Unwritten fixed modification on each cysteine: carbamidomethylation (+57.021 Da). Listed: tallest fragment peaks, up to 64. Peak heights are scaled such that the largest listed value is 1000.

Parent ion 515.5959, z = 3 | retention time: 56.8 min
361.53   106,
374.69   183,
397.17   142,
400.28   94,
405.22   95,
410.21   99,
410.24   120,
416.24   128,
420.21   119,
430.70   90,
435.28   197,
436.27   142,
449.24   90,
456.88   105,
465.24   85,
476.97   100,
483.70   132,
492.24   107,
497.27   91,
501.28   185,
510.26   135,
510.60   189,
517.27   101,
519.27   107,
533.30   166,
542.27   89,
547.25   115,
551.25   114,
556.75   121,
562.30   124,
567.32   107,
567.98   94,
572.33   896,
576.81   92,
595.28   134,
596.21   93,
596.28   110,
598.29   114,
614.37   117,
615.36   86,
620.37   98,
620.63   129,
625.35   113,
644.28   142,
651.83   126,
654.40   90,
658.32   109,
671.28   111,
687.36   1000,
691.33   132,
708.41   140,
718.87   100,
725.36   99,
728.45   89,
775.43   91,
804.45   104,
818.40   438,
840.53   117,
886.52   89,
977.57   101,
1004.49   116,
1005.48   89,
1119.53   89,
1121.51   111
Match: KNLANWMDHFLR
Certainty: high, 99%
Other candidates: none in contention
Modified residues: none
Formula: C70H105N21O17S
Matched intensity: 34%
Bond coverage: 6 of 11
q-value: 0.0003
Measured neutral mass: 1543.766 Da
Order taken from the database: K1-N2, A4-W6, F10-R12
What each peak is:
361.53   106 none,
374.69   183 none,
397.17   142 none,
400.28   94 none,
405.22   95 none,
410.21   99 none,
410.24   120 b4-NH3,
416.24   128 none,
420.21   119 none,
430.70   90 none,
435.28   197 y3,
436.27   142 none,
449.24   90 none,
456.88   105 none,
465.24   85 none,
476.97   100 none,
483.70   132 none,
492.24   107 none,
497.27   91 none,
501.28   185 none,
510.26   135 none,
510.60   189 none,
517.27   101 none,
519.27   107 none,
533.30   166 none,
542.27   89 none,
547.25   115 b9-NH3++,
551.25   114 y8-NH3++,
556.75   121 none,
562.30   124 none,
567.32   107 none,
567.98   94 none,
572.33   896 y4,
576.81   92 none,
595.28   134 y9++,
596.21   93 none,
596.28   110 none,
598.29   114 none,
614.37   117 none,
615.36   86 none,
620.37   98 none,
620.63   129 none,
625.35   113 none,
644.28   142 none,
651.83   126 y10++,
654.40   90 none,
658.32   109 none,
671.28   111 none,
687.36   1000 y5,
691.33   132 none,
708.41   140 none,
718.87   100 none,
725.36   99 none,
728.45   89 none,
775.43   91 none,
804.45   104 none,
818.40   438 y6,
840.53   117 none,
886.52   89 none,
977.57   101 none,
1004.49   116 none,
1005.48   89 none,
1119.53   89 none,
1121.51   111 none

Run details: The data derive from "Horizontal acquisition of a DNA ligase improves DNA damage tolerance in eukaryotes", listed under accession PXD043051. Sample origin: Adineta vaga. Sample conditions: material: whole animal soluble protein extract. Peptides were produced with trypsin as the protease. Source instrument: timsTOF Pro.